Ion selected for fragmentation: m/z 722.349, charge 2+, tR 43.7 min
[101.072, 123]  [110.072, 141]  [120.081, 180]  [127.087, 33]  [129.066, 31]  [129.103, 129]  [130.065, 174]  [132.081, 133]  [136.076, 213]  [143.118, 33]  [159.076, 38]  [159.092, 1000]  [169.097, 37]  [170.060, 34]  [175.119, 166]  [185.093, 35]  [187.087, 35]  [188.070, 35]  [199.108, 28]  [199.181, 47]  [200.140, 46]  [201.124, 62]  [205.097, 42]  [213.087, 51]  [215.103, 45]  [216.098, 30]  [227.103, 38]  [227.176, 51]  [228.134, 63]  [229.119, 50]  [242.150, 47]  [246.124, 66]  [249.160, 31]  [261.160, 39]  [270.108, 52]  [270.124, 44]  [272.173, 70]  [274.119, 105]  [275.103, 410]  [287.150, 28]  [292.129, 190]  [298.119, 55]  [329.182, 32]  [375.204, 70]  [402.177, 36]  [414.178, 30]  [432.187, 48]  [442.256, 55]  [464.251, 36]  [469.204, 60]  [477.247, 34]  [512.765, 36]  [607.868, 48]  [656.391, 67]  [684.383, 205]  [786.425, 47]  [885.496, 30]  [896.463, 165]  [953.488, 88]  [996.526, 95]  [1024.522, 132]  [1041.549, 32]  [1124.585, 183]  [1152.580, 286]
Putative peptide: VWRLEPDGAQWS [fairly high, 90%]
Modifications: none | Monoisotopic mass: 1442.6943 Da | Matched intensity: 48% | Bonds covered: 6 of 11 | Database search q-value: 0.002 | Cleavage: one end was not made by the enzyme | Order not fixed by the main ion series: V1-R3, L4-E5, P6-D7, W11-S12
What each peak is:
ion	m/z
Imm-W	159.092
b10	1152.580
b5	684.383
y2	292.129
a10	1124.585
b7	896.463
b9	1024.522
Imm-Q	101.072
y2-18	274.119
a9	996.526
b8	953.488
a5	656.391
internal-PDGAQ	469.204
b3	442.256
internal-PDG	270.108
b9^2	512.765
y3-18	402.177
b8^2	477.247

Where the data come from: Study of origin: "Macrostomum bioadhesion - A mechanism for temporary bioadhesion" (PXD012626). Species of origin: Macrostomum lignano. Sample conditions: strain: DV1. The proteins had been digested by trypsin. Precursors were fragmented using HCD; instrument: Q Exactive.